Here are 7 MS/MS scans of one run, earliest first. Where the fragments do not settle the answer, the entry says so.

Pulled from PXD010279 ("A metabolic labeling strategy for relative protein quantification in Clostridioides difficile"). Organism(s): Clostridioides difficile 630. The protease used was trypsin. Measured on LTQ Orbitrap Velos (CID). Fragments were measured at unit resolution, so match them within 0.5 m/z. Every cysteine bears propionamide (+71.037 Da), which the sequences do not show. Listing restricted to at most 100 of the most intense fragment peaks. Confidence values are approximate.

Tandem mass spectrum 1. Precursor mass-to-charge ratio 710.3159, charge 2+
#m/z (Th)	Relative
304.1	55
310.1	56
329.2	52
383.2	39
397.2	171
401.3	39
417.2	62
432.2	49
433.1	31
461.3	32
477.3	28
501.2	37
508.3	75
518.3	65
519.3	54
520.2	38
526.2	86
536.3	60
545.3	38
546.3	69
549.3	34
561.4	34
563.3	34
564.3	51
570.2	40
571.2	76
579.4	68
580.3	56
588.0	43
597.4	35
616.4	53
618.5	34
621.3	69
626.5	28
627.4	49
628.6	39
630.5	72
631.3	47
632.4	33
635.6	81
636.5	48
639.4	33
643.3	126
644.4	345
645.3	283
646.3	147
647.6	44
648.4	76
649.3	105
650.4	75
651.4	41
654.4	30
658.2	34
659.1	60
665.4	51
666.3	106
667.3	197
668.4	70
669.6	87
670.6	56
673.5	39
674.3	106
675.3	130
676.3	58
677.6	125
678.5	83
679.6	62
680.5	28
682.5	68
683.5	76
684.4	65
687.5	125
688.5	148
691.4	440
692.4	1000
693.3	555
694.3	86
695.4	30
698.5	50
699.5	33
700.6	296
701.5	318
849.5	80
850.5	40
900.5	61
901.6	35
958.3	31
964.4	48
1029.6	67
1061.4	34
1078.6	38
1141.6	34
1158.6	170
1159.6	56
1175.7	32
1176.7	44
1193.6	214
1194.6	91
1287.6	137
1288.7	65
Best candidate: LIDNN[Deamidated]SNKEEEN
Certainty: 0.60
Close rivals: LIDNNSN[Deamidated]KEEEN (prob. 0.35)
The fragments leave the site open.
From protein: Lysine--tRNA ligase (lysS, Q181F2)
Taxon: Clostridioides difficile
Labelled peaks, assuming the first: 644.4 = b11++; 648.4 = y5; 701.5 = precursor-H2O++; 849.5 = y7; 850.5 = y7 M+1; 900.5 = b8; 901.6 = b8 M+1; 964.4 = y8; 1029.6 = b9; 1061.4 = y9-NH3; 1078.6 = y9; 1141.6 = b10-NH3; 1158.6 = b10; 1159.6 = b10 M+1; 1193.6 = y10; 1194.6 = y10 M+1; 1287.6 = b11

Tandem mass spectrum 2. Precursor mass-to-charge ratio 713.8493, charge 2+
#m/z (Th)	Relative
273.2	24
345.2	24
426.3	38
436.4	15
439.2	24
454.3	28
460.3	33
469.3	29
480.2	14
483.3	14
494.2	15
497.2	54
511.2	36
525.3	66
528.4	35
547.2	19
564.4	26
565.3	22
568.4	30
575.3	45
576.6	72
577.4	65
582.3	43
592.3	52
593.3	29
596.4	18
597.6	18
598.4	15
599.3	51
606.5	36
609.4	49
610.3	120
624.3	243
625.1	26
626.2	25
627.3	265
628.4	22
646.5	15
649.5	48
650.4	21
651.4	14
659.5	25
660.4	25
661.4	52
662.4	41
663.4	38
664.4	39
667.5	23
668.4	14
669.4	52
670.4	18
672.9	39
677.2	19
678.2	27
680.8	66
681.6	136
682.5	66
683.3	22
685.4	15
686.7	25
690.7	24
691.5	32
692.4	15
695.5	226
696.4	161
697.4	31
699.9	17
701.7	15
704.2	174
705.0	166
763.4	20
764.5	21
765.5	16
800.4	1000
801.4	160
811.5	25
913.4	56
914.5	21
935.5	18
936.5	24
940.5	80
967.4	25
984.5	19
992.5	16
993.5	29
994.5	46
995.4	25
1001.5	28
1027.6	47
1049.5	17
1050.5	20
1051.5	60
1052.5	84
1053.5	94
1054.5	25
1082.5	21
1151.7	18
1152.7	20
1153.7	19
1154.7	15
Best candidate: VN[Deamidated]GQNIPQDDVAR
Certainty: 0.95
Modifications: deamidation on N2
Elemental formula: C58H95N19O23
Theoretical neutral mass: 1425.6848 Da
Error: -0.5 ppm
Explained intensity: 35%
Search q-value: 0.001
From protein: Dihydrofolate synthase/folylpolyglutamate synthase (folC, Q17ZZ4)
Taxon: Clostridioides difficile
Residues whose order the peaks leave open: V1-Q4, P7-Q8, V11-R13
Labelled peaks: 345.2 = y3; 460.3 = y4; 497.2 = b5-NH3; 575.3 = y5; 609.4 = b6-H2O; 610.3 = b6-NH3; 627.3 = b6; 628.4 = b6 M+1; 800.4 = y7; 801.4 = y7 M+1; 913.4 = y8; 914.5 = y8 M+1; 967.4 = b9; 1027.6 = y9; 1082.5 = b10

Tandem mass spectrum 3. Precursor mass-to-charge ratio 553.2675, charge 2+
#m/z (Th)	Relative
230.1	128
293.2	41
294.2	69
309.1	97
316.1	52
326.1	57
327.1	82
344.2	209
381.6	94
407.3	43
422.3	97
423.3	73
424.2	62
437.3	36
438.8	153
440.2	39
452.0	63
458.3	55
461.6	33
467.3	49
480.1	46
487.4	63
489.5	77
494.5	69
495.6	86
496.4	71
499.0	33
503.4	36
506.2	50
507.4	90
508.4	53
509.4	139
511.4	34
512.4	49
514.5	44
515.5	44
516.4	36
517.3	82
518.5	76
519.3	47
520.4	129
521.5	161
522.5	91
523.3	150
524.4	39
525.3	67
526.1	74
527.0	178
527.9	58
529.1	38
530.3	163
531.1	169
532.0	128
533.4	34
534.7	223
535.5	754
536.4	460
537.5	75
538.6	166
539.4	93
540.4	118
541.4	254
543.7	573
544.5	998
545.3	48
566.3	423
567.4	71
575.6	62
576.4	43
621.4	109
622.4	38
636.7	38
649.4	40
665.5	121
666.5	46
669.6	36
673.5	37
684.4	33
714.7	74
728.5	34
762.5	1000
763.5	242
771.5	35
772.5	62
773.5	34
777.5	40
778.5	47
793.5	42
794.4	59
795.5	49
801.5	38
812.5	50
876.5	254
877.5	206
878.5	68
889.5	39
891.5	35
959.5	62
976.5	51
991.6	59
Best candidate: NN[Deamidated]NPVGSGAFK
Certainty: 0.70
Close rivals: N[Deamidated]NNPVGSGAFK (prob. 0.25)
The fragments leave the site open.
From protein: ABC-type transport system, oligopeptide-family solute-binding protein (appA, Q183A6)
Taxon: Clostridioides difficile
Labelled peaks, assuming the first: 230.1 = b2; 294.2 = y2; 316.1 = a3; 327.1 = b3-NH3; 344.2 = b3; 422.3 = y4; 438.8 = y9++; 509.4 = y5; 523.3 = b5-NH3; 524.4 = b5-NH3 M+1; 540.4 = b5; 544.5 = precursor-H2O++; 566.3 = y6; 567.4 = y6 M+1; 665.5 = y7; 684.4 = b7; 762.5 = y8; 763.5 = y8 M+1; 794.4 = b9-H2O; 812.5 = b9; 876.5 = y9; 959.5 = b10; 991.6 = y10

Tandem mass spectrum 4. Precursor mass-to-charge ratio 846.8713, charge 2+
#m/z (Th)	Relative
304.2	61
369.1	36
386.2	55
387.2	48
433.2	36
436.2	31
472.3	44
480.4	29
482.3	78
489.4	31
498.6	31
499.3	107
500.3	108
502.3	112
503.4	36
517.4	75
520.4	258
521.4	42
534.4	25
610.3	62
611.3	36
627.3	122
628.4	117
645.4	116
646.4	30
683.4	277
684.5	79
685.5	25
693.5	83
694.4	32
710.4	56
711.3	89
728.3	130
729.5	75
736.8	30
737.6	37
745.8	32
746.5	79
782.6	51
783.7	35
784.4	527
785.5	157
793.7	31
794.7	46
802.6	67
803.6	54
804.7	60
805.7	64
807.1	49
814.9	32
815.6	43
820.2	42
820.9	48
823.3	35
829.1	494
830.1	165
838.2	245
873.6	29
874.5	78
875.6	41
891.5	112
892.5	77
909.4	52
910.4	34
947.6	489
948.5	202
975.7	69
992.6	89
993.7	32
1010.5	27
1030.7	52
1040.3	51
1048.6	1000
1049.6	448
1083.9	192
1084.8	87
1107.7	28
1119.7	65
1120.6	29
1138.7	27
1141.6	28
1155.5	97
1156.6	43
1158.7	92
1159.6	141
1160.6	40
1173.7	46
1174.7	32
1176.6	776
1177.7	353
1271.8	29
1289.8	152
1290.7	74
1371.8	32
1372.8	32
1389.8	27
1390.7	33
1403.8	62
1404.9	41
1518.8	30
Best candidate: SN[Deamidated]SNLQTYTYSEER
Certainty: 0.95
Modifications: deamidation on N2
Elemental formula: C70H105N19O30
Theoretical neutral mass: 1691.7275 Da
Error: +0.3 ppm
Explained intensity: 67%
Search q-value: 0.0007
From protein: ABC-type transport system, oligopeptide-family solute-binding protein (appA, Q183A6)
Taxon: Clostridioides difficile
Residues whose order the peaks leave open: S1-S3
Labelled peaks: 386.2 = b4-H2O; 433.2 = y3; 489.4 = a5; 499.3 = b5-H2O; 500.3 = b5-NH3; 502.3 = y4-H2O; 517.4 = b5; 520.4 = y4; 521.4 = y4 M+1; 627.3 = b6-H2O; 645.4 = b6; 646.4 = b6 M+1; 683.4 = y5; 684.5 = y5 M+1; 693.5 = y11-H2O++; 728.3 = b7-H2O; 746.5 = b7; 784.4 = y6; 785.5 = y6 M+1; 838.2 = precursor-H2O++; 891.5 = b8-H2O; 947.6 = y7; 948.5 = y7 M+1; 992.6 = b9-H2O; 1010.5 = b9; 1048.6 = y8; 1049.6 = y8 M+1; 1155.5 = b10-H2O; 1158.7 = y9-H2O; 1159.6 = y9-NH3; 1160.6 = y9-NH3 M+1; 1173.7 = b10; 1174.7 = b10 M+1; 1176.6 = y9; 1177.7 = y9 M+1; 1271.8 = y10-H2O; 1289.8 = y10; 1290.7 = y10 M+1; 1389.8 = b12; 1403.8 = y11; 1404.9 = y11 M+1; 1518.8 = b13

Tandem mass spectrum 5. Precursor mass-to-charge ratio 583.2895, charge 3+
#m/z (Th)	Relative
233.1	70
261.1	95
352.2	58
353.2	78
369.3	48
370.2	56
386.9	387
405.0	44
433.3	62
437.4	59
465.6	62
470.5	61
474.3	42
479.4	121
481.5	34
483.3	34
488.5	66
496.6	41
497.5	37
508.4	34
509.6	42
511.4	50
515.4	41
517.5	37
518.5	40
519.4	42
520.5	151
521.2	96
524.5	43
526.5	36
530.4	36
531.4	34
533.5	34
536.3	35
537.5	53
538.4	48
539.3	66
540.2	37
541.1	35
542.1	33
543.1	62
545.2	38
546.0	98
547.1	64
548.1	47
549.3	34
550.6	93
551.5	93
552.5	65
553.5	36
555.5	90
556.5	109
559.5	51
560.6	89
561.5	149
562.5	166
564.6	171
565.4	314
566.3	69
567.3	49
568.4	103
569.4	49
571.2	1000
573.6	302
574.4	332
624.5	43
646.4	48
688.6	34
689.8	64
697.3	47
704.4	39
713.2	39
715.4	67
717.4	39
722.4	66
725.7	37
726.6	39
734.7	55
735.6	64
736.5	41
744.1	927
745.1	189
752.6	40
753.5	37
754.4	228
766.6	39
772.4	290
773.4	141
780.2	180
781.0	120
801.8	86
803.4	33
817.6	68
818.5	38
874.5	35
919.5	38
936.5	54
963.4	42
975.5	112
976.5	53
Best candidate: IFPKGDESTPNEDGLK selected as M+1
Certainty: 0.98
Modifications: none
Elemental formula: C76H119N19O28
Theoretical neutral mass: 1745.8472 Da
Explained intensity: 26%
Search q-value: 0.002
From protein: 6-phospho-beta-glucosidase, bglA7 (bglA7, Q184X3)
Taxon: Clostridioides difficile
Residues whose order the peaks leave open: I1-F2, P3-S8, P10-N11, E12-K16
Labelled peaks: 261.1 = b2; 386.9 = y7++; 479.4 = b9-H2O++; 561.5 = y5; 744.1 = y14++; 754.4 = y7-H2O; 772.4 = y7; 773.4 = y7 M+1; 874.5 = b8; 975.5 = b9; 976.5 = b9 M+1

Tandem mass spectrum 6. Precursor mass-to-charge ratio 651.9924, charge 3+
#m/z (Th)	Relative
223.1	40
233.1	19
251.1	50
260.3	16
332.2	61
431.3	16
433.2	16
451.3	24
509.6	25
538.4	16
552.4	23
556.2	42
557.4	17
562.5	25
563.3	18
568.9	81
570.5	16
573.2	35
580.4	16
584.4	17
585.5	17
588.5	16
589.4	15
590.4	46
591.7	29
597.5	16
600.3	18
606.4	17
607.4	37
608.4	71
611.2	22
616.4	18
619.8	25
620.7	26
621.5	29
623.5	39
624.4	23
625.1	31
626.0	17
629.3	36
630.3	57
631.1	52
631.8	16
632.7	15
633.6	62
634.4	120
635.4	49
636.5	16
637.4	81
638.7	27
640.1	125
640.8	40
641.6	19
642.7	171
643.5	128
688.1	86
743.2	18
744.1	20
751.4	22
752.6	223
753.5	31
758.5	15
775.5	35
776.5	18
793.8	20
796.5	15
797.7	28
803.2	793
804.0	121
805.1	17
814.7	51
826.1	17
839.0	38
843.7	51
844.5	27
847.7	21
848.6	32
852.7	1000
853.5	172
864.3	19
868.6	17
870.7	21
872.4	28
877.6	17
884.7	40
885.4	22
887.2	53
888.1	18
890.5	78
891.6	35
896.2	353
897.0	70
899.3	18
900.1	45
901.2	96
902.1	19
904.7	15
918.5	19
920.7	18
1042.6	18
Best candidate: YSVTEENLKN[Deamidated]SDAIEIK
Certainty: 0.95
Modifications: deamidation on N10
Elemental formula: C84H136N20O33
Theoretical neutral mass: 1952.9579 Da
Error: -1.3 ppm
Explained intensity: 49%
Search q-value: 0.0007
From protein: Oxidative stress glutamate synthase (CD630_08280, Q18A21)
Taxon: Clostridioides difficile
Residues whose order the peaks leave open: N7-K9, S11-K17
Labelled peaks: 223.1 = a2; 251.1 = b2; 332.2 = b3-H2O; 451.3 = b4; 568.9 = y15+++; 590.4 = b10++; 623.5 = y11++; 688.1 = y12++; 752.6 = y13++; 775.5 = y7; 776.5 = y7 M+1; 803.2 = y14++; 852.7 = y15++; 890.5 = y8; 891.6 = y8 M+1; 896.2 = y16++

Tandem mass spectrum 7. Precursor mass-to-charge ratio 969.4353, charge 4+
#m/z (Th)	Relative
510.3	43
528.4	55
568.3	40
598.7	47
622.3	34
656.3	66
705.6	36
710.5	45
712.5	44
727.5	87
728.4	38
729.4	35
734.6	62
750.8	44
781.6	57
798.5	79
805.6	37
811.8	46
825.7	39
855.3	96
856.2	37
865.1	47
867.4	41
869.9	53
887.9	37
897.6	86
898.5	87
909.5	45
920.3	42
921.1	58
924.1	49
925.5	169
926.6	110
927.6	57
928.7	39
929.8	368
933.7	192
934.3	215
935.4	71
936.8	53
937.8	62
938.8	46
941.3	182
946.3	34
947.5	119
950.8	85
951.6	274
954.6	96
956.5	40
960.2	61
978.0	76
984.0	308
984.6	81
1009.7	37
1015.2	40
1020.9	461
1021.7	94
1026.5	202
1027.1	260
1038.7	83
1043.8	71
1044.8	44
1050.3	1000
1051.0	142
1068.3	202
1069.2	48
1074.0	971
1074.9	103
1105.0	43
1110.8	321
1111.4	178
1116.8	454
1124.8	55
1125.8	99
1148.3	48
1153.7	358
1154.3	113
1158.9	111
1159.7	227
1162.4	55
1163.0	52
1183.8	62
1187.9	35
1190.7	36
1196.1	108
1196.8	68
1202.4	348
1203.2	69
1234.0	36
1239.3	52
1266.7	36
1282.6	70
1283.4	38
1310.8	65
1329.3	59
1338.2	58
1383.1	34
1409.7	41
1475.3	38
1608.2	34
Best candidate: AAQEQQAAQGAEQAQDNGPKDDN[Deamidated]VVDADFKEVDEDK
Certainty: 0.35
Close rivals: AAQEQQAAQGAEQAQDN[Deamidated]GPKDDNVVDADFKEVDEDK (prob. 0.25); something else (prob. 0.40)
The fragments leave the site open.
Labelled peaks, assuming the first: 528.4 = b5; 656.3 = b6; 727.5 = b7; 728.4 = b7 M+1; 798.5 = b8; 941.3 = y25+++; 947.5 = b19++; 984.0 = y27+++; 1026.5 = a11 or y28+++; 1050.3 = y29+++; 1074.0 = y30+++; 1116.8 = y31+++; 1125.8 = y20++; 1202.4 = y33+++; 1282.6 = y23++; 1409.7 = y12; 1475.3 = y27++